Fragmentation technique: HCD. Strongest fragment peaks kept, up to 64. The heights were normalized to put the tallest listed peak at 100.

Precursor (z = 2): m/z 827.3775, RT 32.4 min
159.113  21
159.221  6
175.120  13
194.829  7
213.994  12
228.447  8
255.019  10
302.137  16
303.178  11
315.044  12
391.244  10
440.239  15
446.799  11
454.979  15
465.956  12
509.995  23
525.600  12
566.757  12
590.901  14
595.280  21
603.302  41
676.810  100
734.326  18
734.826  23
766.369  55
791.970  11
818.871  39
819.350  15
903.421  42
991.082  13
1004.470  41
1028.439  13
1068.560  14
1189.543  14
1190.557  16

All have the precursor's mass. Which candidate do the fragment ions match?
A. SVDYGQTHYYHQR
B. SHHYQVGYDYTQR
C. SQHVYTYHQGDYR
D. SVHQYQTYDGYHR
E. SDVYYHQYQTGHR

Answer: A (SVDYGQTHYYHQR). Ion matches (b and y): 12 for A, 2 for B, 1 for C, 2 for D and 5 for E.

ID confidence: very strong, 99%
Explained peaks: y1 at 175.120; y2 at 303.178; y3 at 440.239; y4 at 603.302; y5 at 766.369; y6 at 903.421; y7 at 1004.470; y9 at 1189.543; y9^2+ at 595.280; y10^2+ at 676.810; y11^2+ at 734.326; b3 at 302.137; a2 at 159.113; precursor-NH3^2+ at 818.871; y11^2+ 13C at 734.826; y9 13C at 1190.557